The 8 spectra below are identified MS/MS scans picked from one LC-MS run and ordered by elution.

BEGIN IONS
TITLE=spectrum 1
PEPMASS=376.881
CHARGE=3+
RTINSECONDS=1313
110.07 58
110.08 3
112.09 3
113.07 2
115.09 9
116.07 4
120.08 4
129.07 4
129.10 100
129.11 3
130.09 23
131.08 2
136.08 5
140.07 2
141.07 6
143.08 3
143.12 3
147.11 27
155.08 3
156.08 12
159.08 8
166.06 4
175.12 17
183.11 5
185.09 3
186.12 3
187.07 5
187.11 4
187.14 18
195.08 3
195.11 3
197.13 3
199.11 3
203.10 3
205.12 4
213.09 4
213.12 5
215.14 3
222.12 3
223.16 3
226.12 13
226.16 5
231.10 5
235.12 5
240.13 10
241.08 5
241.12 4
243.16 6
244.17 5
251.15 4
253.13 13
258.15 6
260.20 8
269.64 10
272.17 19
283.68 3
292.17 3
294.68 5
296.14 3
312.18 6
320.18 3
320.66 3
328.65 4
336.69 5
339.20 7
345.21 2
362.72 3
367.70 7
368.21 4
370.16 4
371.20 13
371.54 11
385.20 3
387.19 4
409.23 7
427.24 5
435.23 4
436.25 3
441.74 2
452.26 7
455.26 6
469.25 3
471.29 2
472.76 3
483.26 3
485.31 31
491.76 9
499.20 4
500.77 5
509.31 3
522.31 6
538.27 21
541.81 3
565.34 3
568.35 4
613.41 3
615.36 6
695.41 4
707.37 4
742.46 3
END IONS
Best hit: KEEEKPQLK
How sure: very high
Assignments: 147.11 [y1], 260.20 [y2], 485.31 [y4], 243.16 [y4^2], 613.41 [y5], 742.46 [y6], 436.25 [y7^2], 500.77 [y8^2], 258.15 [b2], 387.19 [b3], 491.76 [b8^2], 129.10 [y1-H2O], 130.09 [y1-NH3], 362.72 [y6-H2O^2], 427.24 [y7-H2O^2], 240.13 [b2-H2O], 241.12 [b2-NH3], 370.16 [b3-NH3], 185.09 [b3-H2O^2], 499.20 [b4-NH3], 483.26 [b8-NH3^2], 371.20 [precursor-NH3^3], 339.20 [internal PQL]

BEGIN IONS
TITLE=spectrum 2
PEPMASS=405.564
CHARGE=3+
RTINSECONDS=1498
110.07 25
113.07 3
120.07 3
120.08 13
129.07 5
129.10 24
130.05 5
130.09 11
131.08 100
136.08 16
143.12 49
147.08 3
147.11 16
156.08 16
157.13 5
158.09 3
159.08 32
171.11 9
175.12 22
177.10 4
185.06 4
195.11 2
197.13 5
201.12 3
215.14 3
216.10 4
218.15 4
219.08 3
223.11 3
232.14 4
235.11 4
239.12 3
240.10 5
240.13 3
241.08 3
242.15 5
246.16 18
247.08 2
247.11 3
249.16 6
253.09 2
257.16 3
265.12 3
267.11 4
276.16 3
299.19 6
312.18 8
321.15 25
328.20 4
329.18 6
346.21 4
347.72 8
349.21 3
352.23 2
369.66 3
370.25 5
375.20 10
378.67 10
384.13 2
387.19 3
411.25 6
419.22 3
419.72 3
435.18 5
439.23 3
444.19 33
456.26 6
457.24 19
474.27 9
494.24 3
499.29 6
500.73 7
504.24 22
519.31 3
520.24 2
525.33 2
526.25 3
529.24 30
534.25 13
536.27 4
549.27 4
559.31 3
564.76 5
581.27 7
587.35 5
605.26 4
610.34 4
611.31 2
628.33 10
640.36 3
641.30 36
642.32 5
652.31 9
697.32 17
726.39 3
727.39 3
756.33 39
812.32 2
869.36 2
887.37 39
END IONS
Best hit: KQLEELQQAK
How sure: high
Assignments: 147.11 [y1], 218.15 [y2], 346.21 [y3], 474.27 [y4], 587.35 [y5], 257.16 [b2], 370.25 [b3], 499.29 [b4], 628.33 [b5], 129.10 [y1-H2O], 130.09 [y1-NH3], 201.12 [y2-NH3], 328.20 [y3-H2O], 329.18 [y3-NH3], 456.26 [y4-H2O], 457.24 [y4-NH3], 240.13 [b2-NH3], 120.08 [b2-H2O^2], 352.23 [b3-H2O], 611.31 [b5-NH3]

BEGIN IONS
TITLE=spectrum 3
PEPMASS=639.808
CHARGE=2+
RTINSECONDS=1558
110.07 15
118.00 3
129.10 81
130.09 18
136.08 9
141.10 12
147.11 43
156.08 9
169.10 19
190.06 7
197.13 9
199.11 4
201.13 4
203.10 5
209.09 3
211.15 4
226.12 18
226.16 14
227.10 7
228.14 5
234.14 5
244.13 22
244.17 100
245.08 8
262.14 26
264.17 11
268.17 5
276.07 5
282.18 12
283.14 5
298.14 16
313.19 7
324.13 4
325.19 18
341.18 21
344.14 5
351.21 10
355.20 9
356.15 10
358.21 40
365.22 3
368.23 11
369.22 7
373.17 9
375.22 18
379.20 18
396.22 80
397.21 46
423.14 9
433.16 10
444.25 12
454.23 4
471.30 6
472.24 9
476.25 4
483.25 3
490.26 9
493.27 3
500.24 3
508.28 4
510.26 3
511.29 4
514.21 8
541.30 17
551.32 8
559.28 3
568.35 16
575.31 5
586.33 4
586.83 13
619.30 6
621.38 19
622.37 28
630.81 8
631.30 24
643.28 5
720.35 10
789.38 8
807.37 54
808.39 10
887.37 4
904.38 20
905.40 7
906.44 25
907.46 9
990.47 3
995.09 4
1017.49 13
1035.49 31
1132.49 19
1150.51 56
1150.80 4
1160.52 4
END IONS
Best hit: KDEVSTEDLDK
How sure: very high
Assignments: 147.11 [y1], 262.14 [y2], 375.22 [y3], 490.26 [y4], 619.30 [y5], 720.35 [y6], 807.37 [y7], 906.44 [y8], 1035.49 [y9], 1150.51 [y10], 244.13 [b2], 373.17 [b3], 472.24 [b4], 559.28 [b5], 789.38 [b7], 904.38 [b8], 1017.49 [b9], 1132.49 [b10], 129.10 [y1-H2O], 130.09 [y1-NH3], 226.12 [b2-H2O], 227.10 [b2-NH3], 356.15 [b3-NH3], 454.23 [b4-H2O], 887.37 [b8-NH3], 500.24 [b9-H2O^2], 444.25 [a4], 631.30 [precursor-NH3^2], 344.14 [internal DEV], 433.16 [internal STED]

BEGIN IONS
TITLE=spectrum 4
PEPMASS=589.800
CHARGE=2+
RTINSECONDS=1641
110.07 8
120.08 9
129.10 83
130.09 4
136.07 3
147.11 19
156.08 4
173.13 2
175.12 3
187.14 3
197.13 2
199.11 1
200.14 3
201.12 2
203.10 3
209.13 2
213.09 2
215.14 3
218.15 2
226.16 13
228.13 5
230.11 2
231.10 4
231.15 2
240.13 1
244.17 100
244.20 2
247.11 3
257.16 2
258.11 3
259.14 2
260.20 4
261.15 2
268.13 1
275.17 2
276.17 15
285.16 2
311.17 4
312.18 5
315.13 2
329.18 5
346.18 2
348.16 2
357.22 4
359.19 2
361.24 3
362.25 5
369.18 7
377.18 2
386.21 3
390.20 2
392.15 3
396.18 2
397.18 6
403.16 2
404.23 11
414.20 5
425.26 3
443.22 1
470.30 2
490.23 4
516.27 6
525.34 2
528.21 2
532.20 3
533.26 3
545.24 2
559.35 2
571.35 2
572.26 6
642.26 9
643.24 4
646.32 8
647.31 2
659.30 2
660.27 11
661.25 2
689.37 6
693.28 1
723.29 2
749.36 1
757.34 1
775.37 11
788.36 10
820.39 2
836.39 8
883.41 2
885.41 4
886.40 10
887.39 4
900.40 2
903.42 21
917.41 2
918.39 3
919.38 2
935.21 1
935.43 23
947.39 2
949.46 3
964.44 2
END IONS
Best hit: FKQEGVMDPK
How sure: very high
Assignments: 147.11 [y1], 244.17 [y2], 359.19 [y3], 490.23 [y4], 646.32 [y6], 775.37 [y7], 903.42 [y8], 516.27 [y9^2], 276.17 [b2], 404.23 [b3], 689.37 [b6], 935.43 [b8], 129.10 [y1-H2O], 130.09 [y1-NH3], 226.16 [y2-H2O], 885.41 [y8-H2O], 886.40 [y8-NH3], 259.14 [b2-NH3], 918.39 [b8-NH3], 213.09 [internal DP], 230.11 [internal QE-CO], 257.16 [internal KQ], 258.11 [internal QE], 315.13 [internal QEG], 414.20 [internal QEGV], 120.08 [Imm-F]

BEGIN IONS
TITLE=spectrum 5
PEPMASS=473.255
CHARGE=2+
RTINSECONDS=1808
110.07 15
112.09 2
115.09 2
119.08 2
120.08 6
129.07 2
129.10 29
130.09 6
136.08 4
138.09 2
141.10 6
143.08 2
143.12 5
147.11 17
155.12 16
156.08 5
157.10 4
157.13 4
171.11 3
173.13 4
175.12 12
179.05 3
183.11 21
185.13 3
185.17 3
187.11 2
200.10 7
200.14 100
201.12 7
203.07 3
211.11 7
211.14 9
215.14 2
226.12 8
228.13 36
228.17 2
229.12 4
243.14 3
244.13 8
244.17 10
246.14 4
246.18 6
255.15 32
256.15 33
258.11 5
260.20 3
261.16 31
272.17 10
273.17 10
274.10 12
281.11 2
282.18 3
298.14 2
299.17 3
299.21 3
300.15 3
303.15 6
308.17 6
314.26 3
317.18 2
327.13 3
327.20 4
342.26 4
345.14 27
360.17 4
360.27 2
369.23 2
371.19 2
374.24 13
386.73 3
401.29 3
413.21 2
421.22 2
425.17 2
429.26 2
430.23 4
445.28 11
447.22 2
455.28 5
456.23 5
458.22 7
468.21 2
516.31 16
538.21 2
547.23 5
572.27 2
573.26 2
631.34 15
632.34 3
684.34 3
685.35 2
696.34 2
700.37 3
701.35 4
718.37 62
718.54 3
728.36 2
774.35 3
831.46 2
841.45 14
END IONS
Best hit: NLSDAAINK
How sure: very high
Assignments: 147.11 [y1], 261.16 [y2], 374.24 [y3], 445.28 [y4], 516.31 [y5], 631.34 [y6], 718.37 [y7], 831.46 [y8], 228.13 [b2], 572.27 [b6], 685.35 [b7], 129.10 [y1-H2O], 130.09 [y1-NH3], 243.14 [y2-H2O], 244.13 [y2-NH3], 701.35 [y7-NH3], 211.11 [b2-NH3], 298.14 [b3-NH3], 200.14 [a2], 115.09 [internal AA-CO], 143.08 [internal AA], 157.13 [internal AI-CO], 173.13 [internal LS-CO], 183.11 [internal LS-H2O], 185.13 [internal AI], 201.12 [internal LS], 203.07 [internal SD], 258.11 [internal DAA], 274.10 [internal SDA], 299.17 [internal AIN], 345.14 [internal SDAA], 371.19 [internal DAAI]

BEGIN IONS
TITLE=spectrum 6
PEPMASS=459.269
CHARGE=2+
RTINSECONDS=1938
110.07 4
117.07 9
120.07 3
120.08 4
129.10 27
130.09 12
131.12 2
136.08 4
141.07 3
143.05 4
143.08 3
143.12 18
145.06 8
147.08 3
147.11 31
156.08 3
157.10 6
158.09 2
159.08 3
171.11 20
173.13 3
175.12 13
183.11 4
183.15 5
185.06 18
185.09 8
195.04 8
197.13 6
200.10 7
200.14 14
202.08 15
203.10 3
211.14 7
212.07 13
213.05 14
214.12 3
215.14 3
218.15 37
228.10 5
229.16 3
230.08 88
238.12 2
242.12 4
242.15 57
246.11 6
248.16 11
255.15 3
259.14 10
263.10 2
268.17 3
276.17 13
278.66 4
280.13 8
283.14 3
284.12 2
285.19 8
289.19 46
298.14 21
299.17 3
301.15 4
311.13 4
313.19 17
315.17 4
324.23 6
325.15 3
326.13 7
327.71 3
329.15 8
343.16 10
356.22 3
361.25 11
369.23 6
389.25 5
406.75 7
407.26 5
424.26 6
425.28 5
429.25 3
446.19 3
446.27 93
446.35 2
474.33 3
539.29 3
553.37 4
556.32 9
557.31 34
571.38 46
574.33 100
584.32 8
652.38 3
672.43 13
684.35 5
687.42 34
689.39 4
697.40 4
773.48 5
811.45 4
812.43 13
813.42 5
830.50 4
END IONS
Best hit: SGTTPILTK
How sure: very high
Assignments: 147.11 [y1], 248.16 [y2], 361.25 [y3], 474.33 [y4], 571.38 [y5], 672.43 [y6], 773.48 [y7], 830.50 [y8], 145.06 [b2], 246.11 [b3], 129.10 [y1-H2O], 130.09 [y1-NH3], 229.16 [y4-NH3^2], 553.37 [y5-H2O], 327.71 [y6-H2O^2], 406.75 [y8-H2O^2], 228.10 [b3-H2O], 329.15 [b4-H2O], 117.07 [a2]

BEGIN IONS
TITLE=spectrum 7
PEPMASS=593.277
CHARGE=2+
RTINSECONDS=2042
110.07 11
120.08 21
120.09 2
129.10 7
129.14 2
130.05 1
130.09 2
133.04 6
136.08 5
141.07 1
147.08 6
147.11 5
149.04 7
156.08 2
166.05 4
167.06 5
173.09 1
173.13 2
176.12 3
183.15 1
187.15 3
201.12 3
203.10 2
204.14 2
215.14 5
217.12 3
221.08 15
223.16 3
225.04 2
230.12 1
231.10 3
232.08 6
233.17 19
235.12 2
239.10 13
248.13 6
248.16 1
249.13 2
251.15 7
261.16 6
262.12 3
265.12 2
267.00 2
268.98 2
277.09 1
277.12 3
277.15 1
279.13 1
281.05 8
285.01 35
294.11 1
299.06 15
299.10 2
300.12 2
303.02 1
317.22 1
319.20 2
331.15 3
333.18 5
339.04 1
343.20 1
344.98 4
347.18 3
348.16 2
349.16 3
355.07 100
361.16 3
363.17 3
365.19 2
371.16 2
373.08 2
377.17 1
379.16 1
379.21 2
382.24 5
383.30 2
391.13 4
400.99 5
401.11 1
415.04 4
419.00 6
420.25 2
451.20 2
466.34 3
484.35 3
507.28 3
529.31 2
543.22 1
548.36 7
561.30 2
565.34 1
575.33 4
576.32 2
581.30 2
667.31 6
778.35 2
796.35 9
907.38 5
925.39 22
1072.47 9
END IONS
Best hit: LFEEC[+57.0215]STATK
How sure: very high
Assignments: 147.11 [y1], 248.16 [y2], 319.20 [y3], 420.25 [y4], 507.28 [y5], 667.31 [y6], 796.35 [y7], 925.39 [y8], 1072.47 [y9], 261.16 [b2], 129.10 [y1-H2O], 130.09 [y1-NH3], 778.35 [y7-H2O], 907.38 [y8-H2O], 233.17 [a2], 120.08 [Imm-F], 133.04 [Imm-C(cam)]

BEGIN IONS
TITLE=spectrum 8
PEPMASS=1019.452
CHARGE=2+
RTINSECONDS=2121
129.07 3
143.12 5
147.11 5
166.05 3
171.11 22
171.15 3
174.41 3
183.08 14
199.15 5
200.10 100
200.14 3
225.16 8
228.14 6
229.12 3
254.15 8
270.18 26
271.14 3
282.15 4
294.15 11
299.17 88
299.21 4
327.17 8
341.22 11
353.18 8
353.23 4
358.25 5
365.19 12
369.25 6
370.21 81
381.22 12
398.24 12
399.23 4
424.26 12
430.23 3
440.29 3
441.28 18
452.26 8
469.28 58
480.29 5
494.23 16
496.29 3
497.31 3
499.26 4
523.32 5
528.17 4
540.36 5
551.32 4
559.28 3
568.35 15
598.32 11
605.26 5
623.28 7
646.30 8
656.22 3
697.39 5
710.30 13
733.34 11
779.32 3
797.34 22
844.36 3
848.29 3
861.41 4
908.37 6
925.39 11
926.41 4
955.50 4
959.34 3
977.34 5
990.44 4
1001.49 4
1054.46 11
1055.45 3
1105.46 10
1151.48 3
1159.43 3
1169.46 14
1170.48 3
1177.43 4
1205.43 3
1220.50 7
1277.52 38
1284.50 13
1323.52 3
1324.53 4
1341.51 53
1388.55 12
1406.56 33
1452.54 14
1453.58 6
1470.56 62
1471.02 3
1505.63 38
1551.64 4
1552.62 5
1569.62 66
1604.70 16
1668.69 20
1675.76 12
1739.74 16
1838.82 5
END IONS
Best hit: AQVAVVEGDDEQSSEEAM[+15.9949]K
How sure: very high
Assignments: 147.11 [y1], 294.15 [y2], 365.19 [y3], 494.23 [y4], 623.28 [y5], 710.30 [y6], 797.34 [y7], 925.39 [y8], 1169.46 [y10], 1284.50 [y11], 1341.51 [y12], 1470.56 [y13], 1569.62 [y14], 1668.69 [y15], 1739.74 [y16], 200.10 [b2], 299.17 [b3], 370.21 [b4], 469.28 [b5], 568.35 [b6], 697.39 [b7], 430.23 [y4-CH4SO], 605.26 [y5-H2O], 646.30 [y6-CH4SO], 733.34 [y7-CH4SO], 779.32 [y7-H2O], 908.37 [y8-NH3], 990.44 [y9-CH4SO], 1105.46 [y10-CH4SO], 1277.52 [y12-CH4SO], 1406.56 [y13-CH4SO], 1452.54 [y13-H2O], 1505.63 [y14-CH4SO], 1604.70 [y15-CH4SO], 183.08 [b2-NH3], 282.15 [b3-NH3], 353.18 [b4-NH3], 452.26 [b5-NH3], 551.32 [b6-NH3], 441.28 [a5], 143.12 [internal VA-CO], 171.11 [internal VA], 171.15 [internal VV-CO], 199.15 [internal VV], 200.14 [internal QV-CO], 228.14 [internal QV], 229.12 [internal VE], 270.18 [internal VAV], 369.25 [internal VAVV], 398.24 [internal QVAV]

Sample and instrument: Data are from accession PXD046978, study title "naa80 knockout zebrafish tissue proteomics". Source species: Danio rerio. Conditions of this sample: material: gut; genotype: wild type. Peptides were produced with trypsin as the protease. Mass spectrometer Orbitrap Exploris 480, fragmentation HCD.